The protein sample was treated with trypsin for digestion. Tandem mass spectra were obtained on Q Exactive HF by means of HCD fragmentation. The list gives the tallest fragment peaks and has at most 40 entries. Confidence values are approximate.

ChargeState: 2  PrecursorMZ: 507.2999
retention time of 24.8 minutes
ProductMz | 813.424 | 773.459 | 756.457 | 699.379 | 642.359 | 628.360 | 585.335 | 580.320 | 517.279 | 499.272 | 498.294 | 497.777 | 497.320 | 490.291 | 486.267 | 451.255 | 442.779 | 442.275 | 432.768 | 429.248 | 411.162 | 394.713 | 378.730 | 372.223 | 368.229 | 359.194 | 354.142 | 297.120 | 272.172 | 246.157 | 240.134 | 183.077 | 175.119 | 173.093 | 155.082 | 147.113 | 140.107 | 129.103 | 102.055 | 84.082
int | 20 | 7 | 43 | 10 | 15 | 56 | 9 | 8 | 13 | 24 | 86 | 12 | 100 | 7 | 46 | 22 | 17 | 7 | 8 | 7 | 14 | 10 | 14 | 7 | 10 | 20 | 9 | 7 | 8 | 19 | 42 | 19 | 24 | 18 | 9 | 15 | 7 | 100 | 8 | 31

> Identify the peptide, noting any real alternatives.
EKKMPKPR
Certainty: confident, 99%

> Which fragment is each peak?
{"84.08": "immonium K-NH3", "102.06": "a_1", "175.12": "y_1", "240.13": "b_2-H2O", "272.17": "y_2", "368.23": "b_3-H2O", "378.73": "y_6²⁺", "442.78": "y_7²⁺", "497.32": "y_4", "498.29": "precursor-H2O²⁺", "499.27": "b_4-H2O", "517.28": "b_4", "628.36": "y_5", "756.46": "y_6"}

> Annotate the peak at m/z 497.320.
The ion y_4 gives the peak at m/z 497.320; it corresponds to the last 4 residues (PKPR), charge 1+.

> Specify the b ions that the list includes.
b4.

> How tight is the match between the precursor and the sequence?
m/z (calc) = 507.2999; error = +0.1 ppm.